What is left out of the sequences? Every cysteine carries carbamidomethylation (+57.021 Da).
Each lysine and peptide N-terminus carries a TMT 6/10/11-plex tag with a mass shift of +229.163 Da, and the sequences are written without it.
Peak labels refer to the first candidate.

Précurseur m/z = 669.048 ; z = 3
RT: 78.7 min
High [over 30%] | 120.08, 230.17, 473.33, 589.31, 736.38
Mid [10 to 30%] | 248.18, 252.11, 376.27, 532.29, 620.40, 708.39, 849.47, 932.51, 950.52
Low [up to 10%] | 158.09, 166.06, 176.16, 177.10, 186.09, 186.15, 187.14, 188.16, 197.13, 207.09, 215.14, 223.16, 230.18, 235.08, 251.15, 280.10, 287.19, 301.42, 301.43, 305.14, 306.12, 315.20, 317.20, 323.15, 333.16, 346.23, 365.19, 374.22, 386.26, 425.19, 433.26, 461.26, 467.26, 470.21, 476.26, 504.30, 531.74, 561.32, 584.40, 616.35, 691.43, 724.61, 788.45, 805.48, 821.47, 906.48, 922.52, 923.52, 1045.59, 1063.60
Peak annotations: imm(F) at 120.08; int(NA-CO) at 158.09; int(NA) at 186.09; int(LT-CO) at 187.14; int(LT-H2O) at 197.13; int(LT) at 215.14; int(LH-CO) at 223.16; cleaved tag at 230.17; int(LH) at 251.15; int(HN) at 252.11; b1 at 287.19; int(HNA) at 323.15; int(NAF) at 333.16; a2 at 346.23; int(LHN) at 365.19; b2 at 374.22; y1 at 376.27; a3 at 433.26; b3 at 461.26; int(HNAF) at 470.21; y2 at 473.33; a4 at 504.30; b4 at 532.29; a5 at 561.32; b5 at 589.31; y3 at 620.40; y4 at 691.43; a6 at 708.39; b6 at 736.38; y5-NH3 at 788.45; y5 at 805.48; a7 at 821.47; b7 at 849.47; a8 at 922.52; a8 isotope at 923.52; b8-H2O at 932.51; b8 at 950.52; b9-H2O at 1045.59; b9 at 1063.60
Sequence: GSSAGFLTLHNAFPK
Confidence: secure, 99%
PTMs: only the fixed ones
Formula: C87[13C]8H147N21[15N]2O24
Explained intensity: 85%
Bond coverage: 14 of 14
Source protein: Voltage-dependent calcium channel gamma-8 subunit (Cacng8, Q8VHW2)
Neutral mass: 2004.122 Da
Stretches of unproven order: none

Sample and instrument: Sample origin: Mus musculus. Recorded for this sample: run type: fraction series; material: hippocampus; time: 12 months of age; extract: RIPA-insoluble fraction (8 M urea, 2% SDS); tmt mix: wild type and N40K transgenic; fraction: 30. The enzyme used for digestion was trypsin. Which instrument and fragmentation? Q Exactive HF and HCD.